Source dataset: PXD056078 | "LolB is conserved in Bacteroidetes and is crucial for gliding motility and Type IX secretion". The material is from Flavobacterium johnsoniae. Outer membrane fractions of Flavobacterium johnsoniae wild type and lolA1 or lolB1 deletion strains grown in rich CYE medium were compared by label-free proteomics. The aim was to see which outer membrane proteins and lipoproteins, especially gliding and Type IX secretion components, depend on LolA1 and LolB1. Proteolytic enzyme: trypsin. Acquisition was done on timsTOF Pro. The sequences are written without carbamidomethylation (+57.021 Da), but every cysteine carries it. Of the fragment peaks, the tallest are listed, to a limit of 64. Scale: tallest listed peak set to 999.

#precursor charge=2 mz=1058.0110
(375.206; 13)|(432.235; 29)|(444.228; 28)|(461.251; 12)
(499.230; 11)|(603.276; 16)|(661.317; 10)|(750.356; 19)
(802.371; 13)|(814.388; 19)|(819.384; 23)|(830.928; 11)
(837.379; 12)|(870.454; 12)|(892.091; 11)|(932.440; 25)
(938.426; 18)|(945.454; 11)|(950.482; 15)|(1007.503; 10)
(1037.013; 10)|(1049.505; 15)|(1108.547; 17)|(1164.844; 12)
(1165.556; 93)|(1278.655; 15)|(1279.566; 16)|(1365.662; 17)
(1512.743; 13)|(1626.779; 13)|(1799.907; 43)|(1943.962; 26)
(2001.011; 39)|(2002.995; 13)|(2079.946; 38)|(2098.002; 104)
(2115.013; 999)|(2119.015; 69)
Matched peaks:
* 661.317 = y6
* 938.426 = y8
* 1108.547 = y10
* 1165.556 = y11
* 1278.655 = y12
* 1365.662 = y13
* 1512.743 = y14
* 1626.779 = y15
* 870.454 = y16++
* 1943.962 = y18
* 2001.011 = y19
* 750.356 = b7
* 837.379 = b8
* 950.482 = b9
* 1007.503 = b10
* 819.384 = b8-H2O
* 1049.505 = prec-NH3++
Peptide: NGFGLNFSIGGINYDNLDGK
Assignment confidence: 0.99
Modified residues: none
Mass error: +0.3 ppm
Matched intensity: 20%
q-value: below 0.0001
Neutral mass: 2114.007 Da
Order not fixed by the main ion series: F3-G4, G11-I12, N13-Y14, D15-K20